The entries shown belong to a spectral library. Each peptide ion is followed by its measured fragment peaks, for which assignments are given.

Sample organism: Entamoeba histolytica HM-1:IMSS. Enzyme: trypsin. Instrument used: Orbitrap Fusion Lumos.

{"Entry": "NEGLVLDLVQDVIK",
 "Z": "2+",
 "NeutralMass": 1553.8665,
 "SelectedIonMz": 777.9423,
 "mz_values": [1508.888,1450.815,1311.787,1254.768,1141.681,1052.596,1042.613,953.528,940.055,935.501,929.530,896.506,882.488,846.474,845.467,821.413,814.504,783.423,755.429,710.445,701.418,684.355,670.342,666.347,655.366,602.350,585.326,584.340,571.271,555.313,540.338,513.266,498.294,496.239,485.273,482.260,474.292,468.245,456.246,451.164,442.230,441.272,427.255,414.198,413.276,409.208,399.223,397.171,396.187,395.102,386.203,381.214,371.229,369.177,359.265,353.219,343.161,342.202,331.130,328.187,310.213,310.140,301.114,300.203,300.157,299.139,298.140,292.130,284.088,283.104,282.144,270.180,260.197,244.213,244.093,243.134,242.186,229.119,228.135,227.066,226.082,217.082,216.098,215.139,214.119,213.160,211.144,201.123,199.071,197.129,187.144,187.072,185.165,185.056,183.149,181.061,175.119,171.113,171.076,157.061],
 "intensity_values": [2,3,25,8,66,3,81,2,2,3,48,3,5,3,3,3,19,13,3,2,21,10,7,2,3,23,5,4,6,4,6,8,3,5,5,3,14,4,9,4,3,9,3,41,3,4,3,9,3,3,21,3,3,7,7,3,11,5,3,11,2,5,97,11,5,3,2,4,9,4,6,5,10,16,100,5,3,5,4,6,16,3,27,7,3,5,3,5,9,2,5,3,7,5,3,4,3,4,4,3],
 "annotation": ["","","y12","y11","y10","","y9","b9","","","y8","","","","","","y7","","","","y6","","","","","y5","y5-NH3","y5-H2O","","","","b5","","b5-NH3","a5","","y4","","int DLVQ","","int VQDV","int LVLD","","b4","","","int EGLV","b4-NH3","b4-H2O","","a4","","","","y3","","int VQD","int LDL","","int VLD","","","b3","","int EGL","","","","b3-NH3","b3-H2O","int EGL-H2O","int GLV","y2","","b2","","y2-H2O","int LD","int VQ","b2-NH3","b2-H2O","","a2","","","int LV","","int LD-CO","","","","int EG","int LV-CO","","","","","int GL","",""]}
Posterior probability: 99%

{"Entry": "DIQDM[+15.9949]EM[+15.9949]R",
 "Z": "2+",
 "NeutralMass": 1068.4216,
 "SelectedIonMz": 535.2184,
 "mz_values": [889.349,841.317,824.292,777.317,760.291,759.309,750.284,745.308,713.321,713.255,696.295,649.259,637.433,598.231,585.263,503.278,503.108,471.294,470.236,451.198,442.185,421.165,415.037,412.158,387.200,380.650,380.157,374.103,371.645,362.641,359.029,348.653,344.976,341.018,322.154,301.059,299.062,281.051,258.156,244.093,242.151,239.095,233.131,229.118,229.106,227.067,225.043,221.084,201.123,183.113,180.205,175.119,174.417,169.134,167.055,166.566,156.102,149.045,141.102,129.103],
 "intensity_values": [2,13,5,25,9,3,2,2,11,11,5,20,2,6,8,2,5,2,3,6,2,3,23,12,3,9,12,5,5,2,8,6,7,3,5,2,54,14,3,4,2,8,2,10,2,2,3,5,100,4,2,8,2,2,12,1,5,8,4,2],
 "annotation": ["","y6","y6-NH3","y6-CH4SO","","","","","","y5","","y5-CH4SO","","y4","","","","","","y3","","y6^2","","y6-H2O^2","y3-CH4SO","","","","","","","","","","y2","","","","y2-CH4SO","","","","","b2","","","","","a2","","","y1","","","","","","","",""]}
Posterior probability: 99%

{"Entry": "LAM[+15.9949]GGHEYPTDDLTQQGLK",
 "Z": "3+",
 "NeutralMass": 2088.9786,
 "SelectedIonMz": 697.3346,
 "mz_values": [1507.719,1378.685,1303.525,1239.533,1215.622,1198.610,1197.614,1195.505,1151.504,1128.552,1119.405,1118.568,1100.560,1080.485,1017.520,1004.377,999.507,988.954,988.444,979.949,972.358,956.955,953.435,951.436,948.451,944.930,921.435,912.928,902.494,885.472,879.922,875.371,857.352,852.370,847.377,828.414,811.373,787.466,783.380,762.287,734.290,729.344,712.307,691.249,684.310,674.383,663.254,652.266,648.310,627.251,608.315,599.313,599.218,583.267,573.335,560.205,556.310,555.325,555.270,544.215,535.225,528.187,516.221,464.189,445.277,445.194,438.190,430.170,429.161,428.250,427.266,424.191,415.194,399.145,381.151,364.165,356.658,342.660,332.163,317.218,316.150,314.133,300.204,299.171,296.123,267.108,260.197,252.110,245.077,244.213,243.134,230.114,215.139,201.123,199.108,185.128,181.098,173.128,171.113,157.133],
 "intensity_values": [6,16,20,6,66,14,13,17,7,9,8,39,7,6,62,5,6,18,8,8,5,12,18,12,6,8,7,5,41,5,5,75,6,17,16,7,26,35,8,23,5,13,40,29,7,100,10,13,15,11,23,6,11,13,25,6,16,10,6,19,9,16,6,8,22,5,12,9,29,14,7,25,6,7,14,6,22,6,6,30,7,12,8,5,8,5,8,5,6,13,9,9,7,12,10,48,6,24,17,67],
 "annotation": ["y13","y12","b12","b12-CH4SO","y11","y11-H2O iso1","y11-H2O","","","","","y10","y10-H2O","","y9","","y9-H2O","y18^2","","y18-H2O^2","","y18-CH4SO^2","y17^2","","","y17-NH3^2","y17-CH4SO^2","","y8","y8-NH3","y16^2","b8","b8-H2O","","a8","","b8-CH4SO","y7","","","","","b7","","a7","y6","","b12^2","b7-CH4SO","","y11^2","y11-H2O^2","","b6","y5","","y5-NH3","","a6","","","","","","y4","","b8^2","int HEY","int PTDD","y4-NH3","y4-H2O","","int TQQG","int M[+15.9949]GGH","int GGHE","","b7^2","","b3","y3","","int PTD","","int QGL","int PTD-H2O","int HE","y2","int GGH","","","","int TQ","int LT","","int PT","b2","int PT-H2O","","int GL","a2"]}
Posterior probability: 99%

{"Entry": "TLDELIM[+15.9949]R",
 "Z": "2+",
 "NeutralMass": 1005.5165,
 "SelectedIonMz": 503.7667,
 "mz_values": [905.475,841.476,792.390,774.378,750.439,728.392,710.383,701.368,678.360,677.365,637.356,634.750,613.367,595.353,565.271,548.322,508.313,494.777,484.324,459.207,435.238,415.037,392.170,371.240,359.029,358.160,344.976,341.018,333.191,330.166,322.154,312.156,310.176,305.128,300.203,299.062,281.051,267.116,260.197,258.157,249.160,245.077,244.213,243.134,239.095,229.118,229.093,221.084,217.082,215.139,201.124,199.181,197.129,187.144,185.165,175.119,173.128,171.113,169.133,167.055,159.092,150.044,149.045,147.113,143.118,142.123,136.076,130.086,129.102,129.066,120.081,110.071],
 "intensity_values": [2,3,37,2,2,61,2,1,7,9,2,1,12,2,2,7,1,2,6,2,7,13,1,4,6,4,9,1,2,5,3,1,2,1,2,33,9,1,2,2,2,4,8,1,4,3,3,2,2,17,2,1,3,100,1,8,2,1,2,13,3,1,13,8,4,2,10,4,9,3,13,3],
 "annotation": ["y7","y7-CH4SO","y6","y6-H2O","","y6-CH4SO","","","","y5","","","y5-CH4SO","","","y4","","","y4-CH4SO","b4","y3","","","y3-CH4SO","","int LDE","","","","b3","y2","b3-H2O","","y2-NH3","","","","","","y2-CH4SO","","","","","","","","","","b2","","","b2-H2O","a2","","y1","","","","","","","","","","","","","","","",""]}
Posterior probability: 99%

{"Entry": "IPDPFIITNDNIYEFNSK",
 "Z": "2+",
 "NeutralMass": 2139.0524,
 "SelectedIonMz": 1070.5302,
 "mz_values": [1929.924,1814.892,1797.866,1718.846,1717.869,1570.776,1525.798,1485.740,1457.690,1440.674,1412.718,1372.648,1354.694,1353.699,1344.604,1327.582,1326.592,1304.662,1286.650,1245.591,1243.561,1240.623,1226.545,1129.513,1127.574,1120.563,1110.517,1092.518,1091.519,1062.031,1028.541,1014.490,1013.994,907.949,900.439,878.435,844.425,830.420,796.459,787.361,779.368,773.388,768.462,706.864,683.375,671.335,664.342,655.381,654.314,624.298,606.288,586.326,573.269,570.292,558.252,551.259,542.297,541.228,495.257,478.231,473.239,471.297,457.208,443.303,437.215,429.210,360.156,358.213,348.188,343.162,331.161,326.171,316.131,310.139,300.203,293.113,279.137,267.116,261.127,245.129,245.095,244.213,244.166,244.093,234.145,233.132,228.134,217.134,216.135,215.139,213.087,211.144,201.124,199.108,187.108,185.092,183.149,180.102,175.119,159.092],
 "intensity_values": [13,23,8,11,7,31,8,7,100,14,43,8,11,8,88,13,6,6,13,13,33,21,9,23,10,8,7,11,7,8,8,42,9,16,14,13,8,20,22,57,9,6,7,9,58,8,11,35,9,39,8,8,7,75,10,11,38,9,52,10,11,25,53,10,6,15,25,69,33,8,14,36,9,13,31,13,22,12,9,72,8,61,7,7,33,9,8,29,8,23,62,21,11,6,7,12,33,6,10,16],
 "annotation": ["y16","y15","y15-NH3","","","y13","","","y12","y12-NH3","","","b12 iso1","b12","y11","y11-NH3","y11-H2O","","","","y10","b11","y10-NH3","y9","","","","","","parent-NH3^2","","y8","y17^2","y15^2","y7","","","","b7","y6","","","a7","","b6","","","a6","","y5","y5-H2O","","","b5","","","a5","","y4","y4-NH3","int DPFI","int PFII","int PDPF","","","","int DPF","int PFI","y3","int DNI","y3-NH3","b3","","int PDP","","int YE","","","","int PF","","","","","y2","","int NI","int PF-CO","y2-H2O","int IT","int PD","b2","","","","int PD-CO","a2","","",""]}
Posterior probability: 99%

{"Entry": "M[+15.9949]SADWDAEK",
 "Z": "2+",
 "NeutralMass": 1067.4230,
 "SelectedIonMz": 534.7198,
 "mz_values": [940.424,931.377,921.395,904.371,834.359,805.298,793.356,787.286,775.346,770.266,763.326,757.338,749.329,733.316,692.309,690.272,674.299,648.299,647.255,619.257,591.262,575.245,573.250,548.182,546.205,530.173,525.742,518.211,517.231,516.735,512.163,508.223,502.721,486.146,476.235,471.293,462.218,452.197,447.135,445.156,443.192,433.157,429.126,425.182,421.256,415.198,397.185,388.177,379.171,366.164,361.208,360.155,359.172,347.192,346.088,342.145,332.161,332.110,314.150,300.204,300.119,276.155,276.134,259.108,258.145,258.124,256.093,251.151,248.139,246.181,246.156,244.213,239.095,235.075,231.113,231.062,230.129,228.171,221.084,217.082,207.080,203.116,203.103,186.091,185.092,175.119,175.108,171.077,159.092,159.077,157.097,147.113,143.081,141.066,136.076,130.086,129.102,129.066,120.081,113.071],
 "intensity_values": [14,9,10,9,11,67,83,8,7,4,13,3,3,3,67,16,5,13,5,3,51,16,3,17,3,6,36,4,6,5,7,4,3,3,26,3,9,3,20,3,11,3,5,6,3,6,3,4,5,5,13,14,6,11,17,4,5,3,7,3,4,5,10,15,3,25,4,4,39,100,4,8,3,5,82,4,40,7,3,5,7,7,11,9,10,7,12,3,7,3,7,88,4,3,3,41,48,3,38,3],
 "annotation": ["","","y8","y8-NH3","y7","","","","","","y6","","","","","","","y5","","","","","","","","","","","","","","","parent-CH4SO^2","","","","y4","y8-H2O^2","","","","","","","","","","","","","","","","y3","","","","","","","","y2","","","y2-H2O","","","","","","","","","b2","","","","","","","a2","","","","","","","b2-CH4SO","immonium W","","","y1","","","","y1-NH3","y1-H2O","","",""]}
Posterior probability: 99%